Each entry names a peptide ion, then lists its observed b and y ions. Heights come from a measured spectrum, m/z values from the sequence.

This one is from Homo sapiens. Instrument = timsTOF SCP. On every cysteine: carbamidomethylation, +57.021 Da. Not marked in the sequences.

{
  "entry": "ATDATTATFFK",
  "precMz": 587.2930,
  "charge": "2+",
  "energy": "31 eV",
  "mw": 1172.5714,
  "peaks": [[288.119, 784, "b3"], [294.181, 479, "y2"], [441.250, 974, "y3"], [460.204, 933, "b5"], [542.297, 743, "y4"], [613.334, 793, "y5"], [714.382, 545, "y6"], [815.430, 999, "y7"], [886.467, 627, "y8"], [1001.494, 694, "y9"], [1102.542, 570, "y10"]]
}

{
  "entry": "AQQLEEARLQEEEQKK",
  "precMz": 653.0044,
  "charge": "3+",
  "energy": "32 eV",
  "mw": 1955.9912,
  "peaks": [[328.162, 365, "b3"], [441.246, 259, "b4"], [532.309, 210, "y4"], [584.309, 259, "b10++"], [629.841, 362, "y10++"], [661.352, 372, "y5"], [694.362, 433, "y11++"], [699.331, 133, "b6"], [713.352, 226, "b12++"], [758.884, 307, "y12++"], [770.368, 472, "b7"], [790.394, 188, "y6"], [815.426, 404, "y13++"], [879.455, 999, "y14++"], [926.469, 197, "b8"]]
}

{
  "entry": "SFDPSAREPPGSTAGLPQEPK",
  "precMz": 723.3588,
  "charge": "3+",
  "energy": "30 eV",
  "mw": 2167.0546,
  "peaks": [[235.108, 798, "b2"], [350.135, 67, "b3"], [420.235, 650, "y8++"], [494.230, 838, "b9++"], [534.219, 483, "b5"], [598.320, 503, "y5"], [639.838, 664, "y13++"], [729.336, 650, "b15++"], [768.425, 422, "y7"], [785.878, 637, "b16++"], [839.462, 771, "y8"], [861.444, 691, "y17++"], [890.400, 349, "b8"], [909.971, 999, "y18++"], [967.484, 329, "y19++"]]
}

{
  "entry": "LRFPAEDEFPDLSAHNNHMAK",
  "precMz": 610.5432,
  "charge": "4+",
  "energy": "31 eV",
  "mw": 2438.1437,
  "peaks": [[218.150, 89, "y2"], [257.660, 178, "b4++"], [270.192, 158, "b2"], [293.179, 119, "b5++"], [349.190, 175, "y3"], [357.700, 222, "b6++"], [415.214, 292, "b7++"], [417.261, 380, "b3"], [426.201, 155, "y7++"], [461.719, 154, "y8++"], [479.735, 194, "b8++"], [486.249, 105, "y4"], [505.235, 187, "y9++"], [514.314, 74, "b4"], [553.269, 153, "b9++"], [561.777, 518, "y10++"], [585.351, 609, "b5"], [600.292, 69, "y5"], [619.291, 384, "y11++"], [659.309, 172, "b11++"], [667.817, 999, "y12++"], [714.335, 104, "y6"], [714.393, 314, "b6"], [741.351, 118, "y13++"], [805.873, 84, "y14++"], [829.420, 718, "b7"], [851.394, 122, "y7"], [863.386, 70, "y15++"], [863.415, 92, "b15++"], [922.431, 278, "y8"], [927.907, 260, "y16++"], [958.463, 269, "b8"], [963.426, 13, "y17++"], [977.458, 60, "b17++"], [1009.463, 74, "y9"], [1105.531, 64, "b9"], [1122.547, 58, "y10"], [1237.574, 48, "y11"]]
}